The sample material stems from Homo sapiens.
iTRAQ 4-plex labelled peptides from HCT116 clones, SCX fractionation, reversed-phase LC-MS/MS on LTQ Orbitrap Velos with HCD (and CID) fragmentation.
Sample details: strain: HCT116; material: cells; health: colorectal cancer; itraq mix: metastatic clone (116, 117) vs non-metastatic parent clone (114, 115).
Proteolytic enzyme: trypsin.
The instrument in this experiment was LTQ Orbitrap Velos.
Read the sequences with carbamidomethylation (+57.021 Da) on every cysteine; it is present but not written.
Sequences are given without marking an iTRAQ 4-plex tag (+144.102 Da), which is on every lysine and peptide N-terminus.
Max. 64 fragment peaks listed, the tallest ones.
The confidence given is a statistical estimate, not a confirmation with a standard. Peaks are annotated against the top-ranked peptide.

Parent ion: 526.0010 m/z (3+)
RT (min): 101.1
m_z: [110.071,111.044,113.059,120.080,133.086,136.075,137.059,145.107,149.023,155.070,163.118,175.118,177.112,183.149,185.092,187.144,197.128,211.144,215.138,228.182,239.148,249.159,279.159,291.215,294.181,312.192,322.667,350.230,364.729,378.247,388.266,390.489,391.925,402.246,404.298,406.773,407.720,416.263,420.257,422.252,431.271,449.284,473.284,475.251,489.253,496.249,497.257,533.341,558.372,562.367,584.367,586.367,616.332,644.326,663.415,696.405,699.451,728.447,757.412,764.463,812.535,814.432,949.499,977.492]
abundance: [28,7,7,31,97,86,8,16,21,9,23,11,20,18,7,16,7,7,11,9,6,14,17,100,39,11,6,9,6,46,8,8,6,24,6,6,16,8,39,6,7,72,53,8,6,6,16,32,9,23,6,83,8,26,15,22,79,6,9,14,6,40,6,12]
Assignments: 291.215 = y1, 378.247 = y2, 388.266 = a3, 416.263 = b3, 431.271 = y3-H2O, 449.284 = y3, 473.284 = b4, 558.372 = a5, 562.367 = y4, 586.367 = b5, 663.415 = y5, 699.451 = b6, 764.463 = y6, 812.535 = b7
Possible sequences: {"ATVGILITTIASK": "99%"}
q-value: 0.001 | Protein: Transportin-1 (TNPO1, Q92973) | Species: Homo sapiens | Neutral mass: 1574.981 Da